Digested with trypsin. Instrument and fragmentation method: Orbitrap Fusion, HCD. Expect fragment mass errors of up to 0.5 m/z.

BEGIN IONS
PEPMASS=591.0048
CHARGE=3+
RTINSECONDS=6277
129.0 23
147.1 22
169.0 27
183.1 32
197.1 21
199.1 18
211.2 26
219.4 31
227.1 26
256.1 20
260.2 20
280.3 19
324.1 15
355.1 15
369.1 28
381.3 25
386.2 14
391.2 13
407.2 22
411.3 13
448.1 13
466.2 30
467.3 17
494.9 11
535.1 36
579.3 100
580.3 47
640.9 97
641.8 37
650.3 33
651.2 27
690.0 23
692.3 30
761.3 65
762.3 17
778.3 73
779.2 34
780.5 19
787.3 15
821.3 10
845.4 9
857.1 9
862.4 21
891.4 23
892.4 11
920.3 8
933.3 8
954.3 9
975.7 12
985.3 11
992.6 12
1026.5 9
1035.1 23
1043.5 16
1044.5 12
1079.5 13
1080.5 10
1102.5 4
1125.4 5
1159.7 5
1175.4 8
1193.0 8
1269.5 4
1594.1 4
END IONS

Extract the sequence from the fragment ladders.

Precursor m/z 591.0048 at 3+ works out to 1769.993 Da neutral mass.

The y ladder begins at 19.018 (water plus a proton) and is read from the C-terminus:
y1 147.1: +128.1 = K/Q
y2 260.2: +113.1 = L/I
y3 407.2: +147.0 = F
y4 535.1: +127.9 = K/Q
y5 650.3: +115.2 = D
y6 778.3: +128.0 = K/Q
y7 891.4: +113.1 = L/I
y8 992.6: +101.2 = T
y9 1079.5: +86.9 = S
Delta mass, final y ion to intact peptide (MH+): 691.5 = a gap that this step does not resolve

b series read N-terminus first; origin at a proton (1.007):
b2 211.2: +210.2 = perhaps L/I + P (order unknown)
b4 369.1: +157.9 = perhaps A + S, or G + T (order unknown)
b5 466.2: +97.1 = P
b6 579.3: +113.1 = L/I
b7 692.3: +113.0 = L/I

So far the sequence reads [210.2][157.9]PLLSTL(K/Q)D(K/Q)FL(K/Q), with masses in place of the unread parts. L = Leu or Ile.

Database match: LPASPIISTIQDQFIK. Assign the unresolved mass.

210.2 = LP (calculated 210.137)
157.9 = AS (calculated 158.069)
The peptide's calculated mass is 1769.993 Da.

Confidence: 0.99
Peak assignments: 147.1: y(1) | 260.2: y(2) | 407.2: y(3) | 535.1: y(4) | 650.3: y(5) | 778.3: y(6) | 891.4: y(7) | 992.6: y(8) | 1079.5: y(9) | 211.2: b(2) | 369.1: b(4) | 466.2: b(5) | 579.3: b(6) | 692.3: b(7) | 129.0: y(1)-H2O | 1175.4: y(10)-NH3 | 448.1: b(5)-H2O | 381.3: b(8)-H2O++ | 862.4: b(9)-H2O | 183.1: a(2) | 761.3: y(6)-NH3 or b(8)-H2O | 580.3: b(6) iso1 | 779.2: y(6) iso1 | 892.4: y(7) iso1 | 1080.5: y(9) iso1